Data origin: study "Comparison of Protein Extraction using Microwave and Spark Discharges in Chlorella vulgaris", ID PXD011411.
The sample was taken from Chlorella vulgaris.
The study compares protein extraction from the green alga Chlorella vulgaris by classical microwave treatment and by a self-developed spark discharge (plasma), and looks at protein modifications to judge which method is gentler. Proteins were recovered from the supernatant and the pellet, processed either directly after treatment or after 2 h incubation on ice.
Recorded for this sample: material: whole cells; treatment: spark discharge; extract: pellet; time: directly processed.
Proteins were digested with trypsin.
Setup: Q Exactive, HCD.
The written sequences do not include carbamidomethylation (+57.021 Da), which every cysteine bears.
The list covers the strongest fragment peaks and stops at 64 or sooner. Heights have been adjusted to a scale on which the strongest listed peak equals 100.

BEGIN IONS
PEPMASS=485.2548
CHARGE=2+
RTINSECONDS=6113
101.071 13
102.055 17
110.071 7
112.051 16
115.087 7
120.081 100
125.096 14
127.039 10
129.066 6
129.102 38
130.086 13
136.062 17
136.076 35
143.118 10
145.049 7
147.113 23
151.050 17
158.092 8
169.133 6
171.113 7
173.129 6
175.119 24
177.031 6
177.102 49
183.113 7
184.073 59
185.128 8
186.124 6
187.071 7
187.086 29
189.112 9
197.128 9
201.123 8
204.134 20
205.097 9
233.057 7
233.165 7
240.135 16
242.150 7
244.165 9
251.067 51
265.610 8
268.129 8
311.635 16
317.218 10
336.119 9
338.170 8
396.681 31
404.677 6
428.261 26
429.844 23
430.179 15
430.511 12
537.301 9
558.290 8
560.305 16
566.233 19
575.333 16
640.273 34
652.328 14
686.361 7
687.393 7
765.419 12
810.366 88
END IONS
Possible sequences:
  GFLDGYLGK (99%)
Modified residues: none
Calculated mass: 968.4967 Da
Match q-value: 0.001
Peak labels:
120.08 Imm-F
129.10 y1-18
130.09 y1-17
136.08 Imm-Y
147.11 y1
177.10 a2
186.12 y2-18
187.09 b2-18
204.13 y2
205.10 b2
317.22 y3
336.12 int DGY
537.30 y5
652.33 y6
765.42 y7